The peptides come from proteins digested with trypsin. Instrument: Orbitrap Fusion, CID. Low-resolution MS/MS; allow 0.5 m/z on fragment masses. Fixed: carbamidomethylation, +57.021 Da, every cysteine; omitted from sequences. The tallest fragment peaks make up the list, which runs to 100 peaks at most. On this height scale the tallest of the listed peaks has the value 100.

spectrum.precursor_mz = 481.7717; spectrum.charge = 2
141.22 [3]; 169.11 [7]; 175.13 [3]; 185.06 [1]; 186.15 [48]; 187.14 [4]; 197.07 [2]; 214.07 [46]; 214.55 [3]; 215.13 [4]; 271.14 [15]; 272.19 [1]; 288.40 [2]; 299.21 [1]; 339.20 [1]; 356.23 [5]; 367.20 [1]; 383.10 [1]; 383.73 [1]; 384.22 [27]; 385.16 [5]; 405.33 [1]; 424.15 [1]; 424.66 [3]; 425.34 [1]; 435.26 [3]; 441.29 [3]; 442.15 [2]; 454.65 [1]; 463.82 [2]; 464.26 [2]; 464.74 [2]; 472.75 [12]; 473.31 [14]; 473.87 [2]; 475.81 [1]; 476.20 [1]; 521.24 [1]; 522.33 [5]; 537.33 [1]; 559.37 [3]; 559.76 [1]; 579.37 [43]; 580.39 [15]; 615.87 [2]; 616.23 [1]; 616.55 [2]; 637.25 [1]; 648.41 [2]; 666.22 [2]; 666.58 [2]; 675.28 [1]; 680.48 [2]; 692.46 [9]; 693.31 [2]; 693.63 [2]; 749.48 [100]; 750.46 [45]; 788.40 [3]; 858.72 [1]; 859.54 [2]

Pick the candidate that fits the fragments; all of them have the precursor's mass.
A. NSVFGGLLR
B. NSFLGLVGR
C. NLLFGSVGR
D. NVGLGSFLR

NVGLGSFLR, choice D. Compare the matched b and y ions: 5 for A, 3 for B, 3 for C and 14 for D.

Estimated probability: 99%
Peaks accounted for:
- y1, 175.13
- a2, 186.15
- b2-NH3, 197.07
- b2, 214.07
- b3, 271.14
- y2, 288.40
- a4, 356.23
- b4, 384.22
- b4 isotope, 385.16
- y3, 435.26
- b5, 441.29
- precursor-H2O 2+, 472.75
- y4, 522.33
- y5, 579.37
- y5 isotope, 580.39
- y6, 692.46
- y6 isotope, 693.31
- y7, 749.48
- y7 isotope, 750.46
- b8, 788.40